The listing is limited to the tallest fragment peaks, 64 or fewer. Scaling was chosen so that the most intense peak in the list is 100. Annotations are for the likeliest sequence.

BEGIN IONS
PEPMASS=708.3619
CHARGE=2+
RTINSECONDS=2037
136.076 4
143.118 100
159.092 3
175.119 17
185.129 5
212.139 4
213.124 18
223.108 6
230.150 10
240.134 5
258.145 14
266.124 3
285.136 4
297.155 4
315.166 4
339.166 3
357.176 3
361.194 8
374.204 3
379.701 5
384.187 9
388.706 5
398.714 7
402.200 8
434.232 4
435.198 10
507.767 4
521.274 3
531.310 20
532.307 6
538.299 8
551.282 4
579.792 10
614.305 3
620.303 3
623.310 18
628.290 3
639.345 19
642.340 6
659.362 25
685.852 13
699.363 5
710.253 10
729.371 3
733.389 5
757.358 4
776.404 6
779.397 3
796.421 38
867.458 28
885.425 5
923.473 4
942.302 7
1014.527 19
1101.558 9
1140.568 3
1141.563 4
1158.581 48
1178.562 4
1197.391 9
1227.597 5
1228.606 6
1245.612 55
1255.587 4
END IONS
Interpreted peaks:
- 143.12: a1
- 159.09: Imm-W
- 175.12: y1
- 230.15: a2
- 240.13: b2-H2O
- 258.15: b2
- 266.12: int. HQ
- 297.16: b3-H2O
- 315.17: b3
- 361.19: y2
- 374.20: a4
- 384.19: b4-H2O
- 398.71: y6(2+)
- 402.20: b4
- 434.23: y7(2+)
- 507.77: y8(2+)
- 551.28: y9(2+)
- 579.79: y10(2+)
- 614.31: y11-H2O(2+)
- 620.30: b6
- 623.31: y11(2+)
- 642.34: y5-NH3
- 659.36: y5
- 699.36: precursor-H2O(2+)
- 729.37: a7
- 757.36: b7
- 779.40: y6-NH3
- 796.42: y6
- 867.46: y7
- 885.43: b8
- 1014.53: y8
- 1101.56: y9
- 1140.57: y10-H2O
- 1141.56: y10-NH3
- 1158.58: y10
- 1227.60: y11-H2O
- 1228.61: y11-H2O M+1
- 1245.61: y11
Peptide: (+57.02)-LSGSFAHQGLWR
ID confidence: 0.45
Neutral mass: 1414.709 Da

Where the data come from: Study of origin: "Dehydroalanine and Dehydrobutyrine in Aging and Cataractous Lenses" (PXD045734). The sample analysed here came from Homo sapiens. enzyme=trypsin. These are HCD spectra acquired on Q Exactive.